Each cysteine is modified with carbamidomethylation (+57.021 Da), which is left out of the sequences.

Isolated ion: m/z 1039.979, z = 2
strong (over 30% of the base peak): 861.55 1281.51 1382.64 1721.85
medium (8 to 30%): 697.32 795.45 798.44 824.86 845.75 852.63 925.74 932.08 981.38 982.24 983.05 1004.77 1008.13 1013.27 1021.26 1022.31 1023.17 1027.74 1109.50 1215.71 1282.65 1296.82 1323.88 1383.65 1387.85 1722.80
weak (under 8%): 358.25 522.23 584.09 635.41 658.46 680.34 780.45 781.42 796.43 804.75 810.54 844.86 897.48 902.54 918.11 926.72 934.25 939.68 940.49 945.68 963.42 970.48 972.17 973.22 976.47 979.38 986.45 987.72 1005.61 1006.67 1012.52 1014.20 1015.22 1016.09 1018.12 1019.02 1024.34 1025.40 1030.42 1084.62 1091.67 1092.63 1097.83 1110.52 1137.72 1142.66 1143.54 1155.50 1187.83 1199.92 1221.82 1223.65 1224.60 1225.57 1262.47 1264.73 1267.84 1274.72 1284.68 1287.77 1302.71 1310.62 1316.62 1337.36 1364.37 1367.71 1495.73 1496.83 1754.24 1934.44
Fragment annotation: 522.23 (y4+), 635.41 (y5+), 795.45 (y6+), 981.38 (y7+), 1109.50 (y8+), 1281.51 (y10+), 1382.64 (y11+), 1495.73 (y12+), 1721.85 (y14+), 861.55 (y14++), 358.25 (b3+), 584.09 (b5+), 697.32 (b6+), 798.44 (b7+), 970.48 (b9+), 1284.68 (b11+), 963.42 (y7-H2O+), 852.63 (y14-H2O++), 680.34 (b6-NH3+), 780.45 (b7-H2O+), 781.42 (b7-NH3+), 796.43 (y6+ iso1), 1110.52 (y8+ iso1), 1282.65 (y10+ iso1), 1383.65 (y11+ iso1), 1496.83 (y12+ iso1), 1722.80 (y14+ iso1)
Best match: NNEPEITGDQWCLDFIK, 99%
Mods: only the fixed ones; Theoretical neutral mass: 2077.9415 Da; Cleavages seen: 9 of 16; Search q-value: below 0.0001

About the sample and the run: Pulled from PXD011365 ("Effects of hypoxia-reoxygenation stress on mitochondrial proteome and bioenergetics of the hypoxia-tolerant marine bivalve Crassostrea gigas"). Sample: Magallana gigas. The sample: material: gill mitochondria; extract: phosphoprotein-enriched mitochondrial proteins. Proteins were subjected to digestion with trypsin. Low-resolution MS/MS; allow 0.5 m/z on fragment masses.